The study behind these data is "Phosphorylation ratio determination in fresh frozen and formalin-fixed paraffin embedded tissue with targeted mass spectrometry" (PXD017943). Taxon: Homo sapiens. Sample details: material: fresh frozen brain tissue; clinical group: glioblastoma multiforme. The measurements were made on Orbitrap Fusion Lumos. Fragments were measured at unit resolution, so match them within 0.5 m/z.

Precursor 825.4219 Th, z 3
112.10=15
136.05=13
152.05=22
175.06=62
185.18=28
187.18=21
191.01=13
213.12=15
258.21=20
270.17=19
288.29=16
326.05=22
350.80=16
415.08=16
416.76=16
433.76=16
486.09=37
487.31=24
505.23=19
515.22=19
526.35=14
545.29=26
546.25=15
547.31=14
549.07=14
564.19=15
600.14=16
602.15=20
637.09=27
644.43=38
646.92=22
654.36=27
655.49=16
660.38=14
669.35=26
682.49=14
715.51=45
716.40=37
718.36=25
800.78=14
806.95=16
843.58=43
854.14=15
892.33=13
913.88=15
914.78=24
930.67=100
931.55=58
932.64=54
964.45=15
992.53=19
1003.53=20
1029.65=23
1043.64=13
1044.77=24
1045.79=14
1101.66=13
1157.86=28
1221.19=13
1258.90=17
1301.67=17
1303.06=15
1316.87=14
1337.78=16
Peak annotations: 175.06 y1; 185.18 a2; 213.12 b2; 270.17 b3; 288.29 y2; 486.09 b5; 505.23 b11^2+; 545.29 y4; 644.43 y5; 654.36 b7; 669.35 y11^2+; 715.51 y6; 843.58 y7; 930.67 y8; 931.55 y8 M+1; 1043.64 y9; 1101.66 b22-H3PO4^2+; 1337.78 y11
Possible identities: {"VLGSEPAPVSAET(ph)LLSQAVEQLR": "weak, 60%", "VLGSEPAPVS(ph)AETLLSQAVEQLR": "very weak, 35%"}
Positional isomers that this scan does not fully resolve.
Protein: Pleckstrin homology domain-containing family O member 2 (PLEKHO2, Q8TD55)
Location: 430-452